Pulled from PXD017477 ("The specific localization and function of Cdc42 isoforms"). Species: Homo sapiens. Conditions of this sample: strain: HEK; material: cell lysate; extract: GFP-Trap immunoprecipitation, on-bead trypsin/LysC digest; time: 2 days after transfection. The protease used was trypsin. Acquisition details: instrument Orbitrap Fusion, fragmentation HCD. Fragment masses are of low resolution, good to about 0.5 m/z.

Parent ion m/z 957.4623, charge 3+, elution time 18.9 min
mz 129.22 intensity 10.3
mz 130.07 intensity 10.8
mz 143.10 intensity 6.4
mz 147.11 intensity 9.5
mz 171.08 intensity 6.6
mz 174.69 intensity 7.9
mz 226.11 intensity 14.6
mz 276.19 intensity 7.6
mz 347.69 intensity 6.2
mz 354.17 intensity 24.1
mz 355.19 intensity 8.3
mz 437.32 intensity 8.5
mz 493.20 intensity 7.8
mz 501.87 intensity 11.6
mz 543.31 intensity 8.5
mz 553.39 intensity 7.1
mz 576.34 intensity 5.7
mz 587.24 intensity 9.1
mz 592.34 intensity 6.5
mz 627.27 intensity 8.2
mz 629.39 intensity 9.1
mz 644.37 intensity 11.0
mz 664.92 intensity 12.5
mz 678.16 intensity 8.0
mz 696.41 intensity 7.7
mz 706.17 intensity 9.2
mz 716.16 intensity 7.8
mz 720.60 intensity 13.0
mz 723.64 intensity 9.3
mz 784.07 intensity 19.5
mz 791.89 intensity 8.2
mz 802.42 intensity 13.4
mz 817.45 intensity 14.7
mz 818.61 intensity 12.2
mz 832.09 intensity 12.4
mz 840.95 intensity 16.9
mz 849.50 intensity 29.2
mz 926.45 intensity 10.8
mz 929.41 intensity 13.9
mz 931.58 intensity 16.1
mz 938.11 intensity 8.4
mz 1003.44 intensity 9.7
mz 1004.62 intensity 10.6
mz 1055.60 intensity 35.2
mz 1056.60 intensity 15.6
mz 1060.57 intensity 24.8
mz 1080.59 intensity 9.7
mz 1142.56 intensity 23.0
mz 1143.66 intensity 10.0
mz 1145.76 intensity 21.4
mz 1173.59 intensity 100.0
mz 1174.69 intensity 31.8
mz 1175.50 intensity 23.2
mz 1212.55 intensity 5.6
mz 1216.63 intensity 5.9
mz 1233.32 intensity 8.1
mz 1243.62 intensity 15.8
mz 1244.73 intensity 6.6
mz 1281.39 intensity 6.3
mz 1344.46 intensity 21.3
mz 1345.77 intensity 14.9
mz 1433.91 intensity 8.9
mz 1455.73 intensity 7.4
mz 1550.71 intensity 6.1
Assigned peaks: y1 +K = 147.11 | y5 = 587.24 | y6 +G = 644.37 | y10 = 1055.60 | y11 +S = 1142.56 | y12 +T = 1243.62 | y16++ = 849.50 | b2 +AV = 171.08 | b6 = 629.39 | b9 +NEM = 1003.44 | b10 +G = 1060.57 | b11 +I = 1173.59 | y1-H2O = 129.22 | y1-NH3 = 130.07 | y14-NH3 = 1455.73 | y15-H2O++ = 791.89 | a2 = 143.10 | y10 iso1 = 1056.60 | y11 iso1 = 1143.66 | b11 iso1 = 1174.69 | y12 iso1 = 1244.73
Putative IDs:
  AVSQSRNEMGIPQQTTSPENAGPQNTK (probable)
Chemical formula: C116H192N38O45S
Protein's organism: Homo sapiens
Measured neutral mass: 2869.365 Da
Order not fixed by the main ion series: A1-V2, S3-R6, N7-M9, P12-T15, P18-A21, P23-T26